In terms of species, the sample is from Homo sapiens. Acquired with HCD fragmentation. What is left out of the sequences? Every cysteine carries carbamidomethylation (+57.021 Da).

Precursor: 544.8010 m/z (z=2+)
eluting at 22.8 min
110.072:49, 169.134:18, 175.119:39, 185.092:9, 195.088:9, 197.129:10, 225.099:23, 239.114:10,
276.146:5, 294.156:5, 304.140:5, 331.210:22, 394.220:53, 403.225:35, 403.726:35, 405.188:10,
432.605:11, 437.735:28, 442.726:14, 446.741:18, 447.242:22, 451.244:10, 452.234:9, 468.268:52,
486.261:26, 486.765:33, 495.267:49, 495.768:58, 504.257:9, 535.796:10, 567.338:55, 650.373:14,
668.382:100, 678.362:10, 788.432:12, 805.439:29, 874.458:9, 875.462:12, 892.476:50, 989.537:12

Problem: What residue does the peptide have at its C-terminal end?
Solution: Arginine (R).

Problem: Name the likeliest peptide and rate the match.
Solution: VPSHTVHGVR [99%]

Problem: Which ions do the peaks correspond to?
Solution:
y6	668.38
y9++ M+1	495.77
y5	567.34
y7-H2O++	394.22
y4	468.27
y8	892.48
y9++	495.27
imm(H)	110.07
y1	175.12
y7++ M+1	403.73
y7++	403.23
y7	805.44
y8-H2O++	437.74
y9-H2O++	486.26
int. SH	225.10
y3	331.21
a2	169.13
y8++	446.74
y6-H2O	650.37
y9	989.54
int. HT	239.11
b2	197.13
y4-NH3	451.24
precursor-H2O++	535.80
b5-H2O	504.26
y8-H2O	874.46
int. PS	185.09
int. HG	195.09
int. VHG	294.16

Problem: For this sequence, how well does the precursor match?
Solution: Theoretical m/z = 544.8016, thus error = -1.1 ppm.

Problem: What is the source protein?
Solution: HEPACAM family member 2 (HEPACAM2, A8MVW5), residues 36 to 45.

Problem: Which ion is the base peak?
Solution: The peak at m/z 668.382 is assigned to y6, which represents the last 6 residues (TVHGVR), charge 1+.